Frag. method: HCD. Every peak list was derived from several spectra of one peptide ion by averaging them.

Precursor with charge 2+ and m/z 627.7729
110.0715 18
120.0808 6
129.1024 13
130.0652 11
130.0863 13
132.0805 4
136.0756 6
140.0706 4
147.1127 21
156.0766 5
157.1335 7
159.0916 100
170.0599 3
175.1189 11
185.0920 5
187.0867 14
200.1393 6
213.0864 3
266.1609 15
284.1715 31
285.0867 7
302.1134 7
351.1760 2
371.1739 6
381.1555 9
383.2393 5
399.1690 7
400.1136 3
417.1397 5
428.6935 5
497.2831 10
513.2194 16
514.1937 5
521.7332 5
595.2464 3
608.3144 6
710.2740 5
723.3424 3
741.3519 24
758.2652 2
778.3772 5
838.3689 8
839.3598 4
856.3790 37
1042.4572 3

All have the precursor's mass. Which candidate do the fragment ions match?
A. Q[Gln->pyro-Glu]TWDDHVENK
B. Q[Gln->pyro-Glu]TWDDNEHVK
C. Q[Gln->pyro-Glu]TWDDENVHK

C

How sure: secure
Identified fragments:
y1: 147.1127
y2: 284.1715
y3: 383.2393
y4: 497.2831
y6: 741.3519
y7: 856.3790
y7(2+): 428.6935
y8: 1042.4572
y8(2+): 521.7332
b2: 213.0864
b3: 399.1690
b4: 514.1937
b6: 758.2652
y1-H2O: 129.1024
y1-NH3: 130.0863
y2-H2O: 266.1609
y5-H2O: 608.3144
y6-H2O: 723.3424
y7-H2O: 838.3689
y7-NH3: 839.3598
y8-NH3(2+): 513.2194
b3-H2O: 381.1555
a2: 185.0920
int(WD): 302.1134
int(NVH): 351.1760
int(WDD): 417.1397
imm H: 110.0715
imm W: 159.0916